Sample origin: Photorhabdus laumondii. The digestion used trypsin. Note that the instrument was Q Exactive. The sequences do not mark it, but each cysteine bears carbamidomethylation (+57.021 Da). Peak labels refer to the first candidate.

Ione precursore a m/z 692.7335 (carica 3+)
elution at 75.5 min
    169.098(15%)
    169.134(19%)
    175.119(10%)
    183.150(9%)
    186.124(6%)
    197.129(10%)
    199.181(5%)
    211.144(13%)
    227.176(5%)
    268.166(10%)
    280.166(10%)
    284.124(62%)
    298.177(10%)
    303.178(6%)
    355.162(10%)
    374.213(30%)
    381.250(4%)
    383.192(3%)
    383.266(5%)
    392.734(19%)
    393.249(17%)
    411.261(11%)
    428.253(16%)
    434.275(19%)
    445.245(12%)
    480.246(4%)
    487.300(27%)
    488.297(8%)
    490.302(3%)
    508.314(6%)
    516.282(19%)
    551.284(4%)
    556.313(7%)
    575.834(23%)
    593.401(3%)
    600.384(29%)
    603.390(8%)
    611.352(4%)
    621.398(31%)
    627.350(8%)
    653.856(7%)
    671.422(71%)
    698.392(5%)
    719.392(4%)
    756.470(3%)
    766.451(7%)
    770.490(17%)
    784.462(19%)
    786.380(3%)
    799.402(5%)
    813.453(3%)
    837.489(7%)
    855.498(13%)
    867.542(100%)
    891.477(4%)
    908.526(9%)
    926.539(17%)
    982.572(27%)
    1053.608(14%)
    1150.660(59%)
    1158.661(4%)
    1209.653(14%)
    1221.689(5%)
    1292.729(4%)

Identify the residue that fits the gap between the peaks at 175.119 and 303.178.
Subtraction gives 128.059, which matches the residue mass of glutamine (Q) (128.059).

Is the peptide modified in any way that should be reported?
Nope.

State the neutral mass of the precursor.
Multiplying (m/z − 1.00728) by 3 gives a neutral mass of 2075.179 Da.

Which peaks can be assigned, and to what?
y1 175.119; y2 303.178; y3 374.213; y4 487.300; y5 600.384; y6 671.422; y7 770.490; y8 867.542; y8²⁺ 434.275; y9 982.572; y10 1053.608; y11 1150.660; y11²⁺ 575.834; y12 1221.689; y12²⁺ 611.352; y13 1292.729; b2 211.144; b3 298.177; b4 411.261; b5 508.314; b6 621.398; b7 784.462; b8 855.498; b9 926.539; b12 1209.653; y14-H2O²⁺ 719.392; b3-H2O 280.166; b4-H2O 393.249; b5-H2O 490.302; b6-H2O 603.390; b7-H2O 766.451; b8-H2O 837.489; b9-H2O 908.526; a2 183.150; a4 383.266; a6 593.401; a7 756.470; internal AP 169.098; internal PV-CO 169.134; internal PV 197.129; internal LL-CO 199.181; internal LL 227.176; internal PVA 268.166; internal PAD 284.124; internal APAD 355.162; internal PVAL 381.250; internal ADPV 383.192; internal PLYA 445.245; internal PADPV 480.246; internal PLYAA 516.282; internal PADPVA 551.284; y4 13C 488.297

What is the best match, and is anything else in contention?
PLSLPLYAAPADPVALLAQR
How sure: near certain, 99%

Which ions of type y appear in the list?
y1, y2, y3, y4, y5, y6, y7, y8, y9, y10, y11, y12 and y13.

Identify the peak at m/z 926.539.
That peak, m/z 926.539, is b9: the first 9 residues (PLSLPLYAA), charge 1+.

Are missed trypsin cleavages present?
No site was missed.